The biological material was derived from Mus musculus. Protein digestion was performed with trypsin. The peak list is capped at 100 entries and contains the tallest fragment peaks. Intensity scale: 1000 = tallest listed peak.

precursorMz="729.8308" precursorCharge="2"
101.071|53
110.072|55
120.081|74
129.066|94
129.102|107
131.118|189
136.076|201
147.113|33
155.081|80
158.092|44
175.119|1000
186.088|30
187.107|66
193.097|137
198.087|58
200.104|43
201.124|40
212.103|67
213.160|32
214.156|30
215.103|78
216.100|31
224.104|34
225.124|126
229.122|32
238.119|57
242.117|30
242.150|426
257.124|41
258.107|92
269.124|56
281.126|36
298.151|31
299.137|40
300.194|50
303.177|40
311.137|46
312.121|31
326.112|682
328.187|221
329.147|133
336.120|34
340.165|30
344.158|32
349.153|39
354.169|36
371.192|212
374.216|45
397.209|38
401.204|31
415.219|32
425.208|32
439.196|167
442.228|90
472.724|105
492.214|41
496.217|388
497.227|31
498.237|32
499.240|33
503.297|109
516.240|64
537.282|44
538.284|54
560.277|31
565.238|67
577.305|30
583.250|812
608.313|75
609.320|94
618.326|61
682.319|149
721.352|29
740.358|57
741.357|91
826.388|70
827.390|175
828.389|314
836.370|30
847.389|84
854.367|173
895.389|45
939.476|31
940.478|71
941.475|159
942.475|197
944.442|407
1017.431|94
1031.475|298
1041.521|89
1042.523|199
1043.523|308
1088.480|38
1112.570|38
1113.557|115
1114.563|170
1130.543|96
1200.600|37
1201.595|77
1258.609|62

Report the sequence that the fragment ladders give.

Precursor neutral mass is 1457.647 Da (m/z 729.8308, charge state 2+).

Reading from the C-terminal end, the y series starts at water plus a proton (19.018):
y1 175.119: +156.101 = R
y2 326.112: +150.993 = C(+47.98)
y3 439.196: +113.084 = L/I
y4 496.217: +57.021 = G
y5 583.250: +87.033 = S
y6 682.319: +99.069 = V
y8 854.367: +172.048 = a gap that fits D + G (order open)
y9 1017.431: +163.064 = Y
Last y -> MH+ (whole peptide): 441.22 = a gap that this step does not resolve

Stepping through the b ions from the N-terminus, beginning from a proton (1.007):
b2 242.150: +241.143 = a gap that fits L/I + Q (order open)
b3 371.192: +129.042 = E
b4 442.228: +71.036 = A

Together the steps give <241.143>EAY<172.048>VSGLC[Trioxidation]R, with each open stretch written as its mass. Leu and Ile weigh the same, so both are written L.

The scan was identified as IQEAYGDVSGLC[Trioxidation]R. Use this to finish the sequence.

241.143 Da is IQ, whose residues add up to 241.143.
172.048 Da is GD, whose residues add up to 172.048.
Its calculated mass is 1457.646 Da, and the precursor gives 1457.647.

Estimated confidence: strong
Assigned peaks: {"101.07": "immonium Q", "136.08": "immonium Y", "158.09": "y1-NH3", "175.12": "y1", "187.11": "int(VS)", "214.16": "a2", "215.10": "int(DV)", "225.12": "b2-NH3", "242.15": "b2", "258.11": "int(QE)", "311.14": "int(QEA-H2O)", "326.11": "y2", "329.15": "int(QEA)", "336.12": "int(YGD)", "354.17": "b3-NH3", "371.19": "b3", "425.21": "b4-NH3", "439.20": "y3", "442.23": "b4", "496.22": "y4", "565.24": "y5-H2O", "583.25": "y5", "682.32": "y6", "854.37": "y8", "1017.43": "y9"}